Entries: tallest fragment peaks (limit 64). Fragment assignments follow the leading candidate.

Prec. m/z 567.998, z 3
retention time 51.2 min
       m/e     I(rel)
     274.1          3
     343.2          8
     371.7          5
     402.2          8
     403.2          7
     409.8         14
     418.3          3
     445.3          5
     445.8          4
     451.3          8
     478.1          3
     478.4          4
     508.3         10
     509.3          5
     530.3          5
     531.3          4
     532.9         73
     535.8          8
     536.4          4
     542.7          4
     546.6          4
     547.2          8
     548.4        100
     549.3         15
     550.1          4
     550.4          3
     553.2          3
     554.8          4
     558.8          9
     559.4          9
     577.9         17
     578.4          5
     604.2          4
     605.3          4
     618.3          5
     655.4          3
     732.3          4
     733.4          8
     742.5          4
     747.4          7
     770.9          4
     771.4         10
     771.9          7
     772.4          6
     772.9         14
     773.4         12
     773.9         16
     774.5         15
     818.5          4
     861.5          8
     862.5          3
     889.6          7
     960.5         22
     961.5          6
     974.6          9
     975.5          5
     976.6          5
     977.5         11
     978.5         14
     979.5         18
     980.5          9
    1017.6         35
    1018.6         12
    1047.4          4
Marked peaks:
| m/z | ion |
|---|---|
| 409.8 | b5++ |
| 418.3 | b1+ |
| 445.3 | b6++ |
| 451.3 | y1+ |
| 478.4 | y7++ |
| 548.4 | y2+ |
| 549.3 | y2+ iso1 |
| 577.9 | b9++ |
| 618.3 | b3+ |
| 742.5 | y4+ |
| 747.4 | b4+ |
| 818.5 | b5+ |
| 889.6 | b6+ |
| 960.5 | b7+ |
| 961.5 | b7+ iso1 |
| 1017.6 | b8+ |
| 1018.6 | b8+ iso1 |
Likeliest peptide: [TMTpro]-LAEEAAAGHPK[TMTpro]
Confidence: 98%
Explained intensity: 40%; Bonds covered: 9 of 10; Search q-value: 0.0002; Source protein: Signal transduction response regulator / Tetratricopeptide repeat-containing protein (KY5_3854c, A0A291QB55)

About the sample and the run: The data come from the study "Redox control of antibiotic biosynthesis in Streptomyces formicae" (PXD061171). Sample source (organism): Streptomyces formicae. Conditions of this sample: material: whole-cell biomass; medium: SFM agar; time: 5 days growth. Protease for the digest: trypsin. Precursors were fragmented using CID; instrument: Orbitrap Eclipse. Fragment tolerance: 0.5 m/z.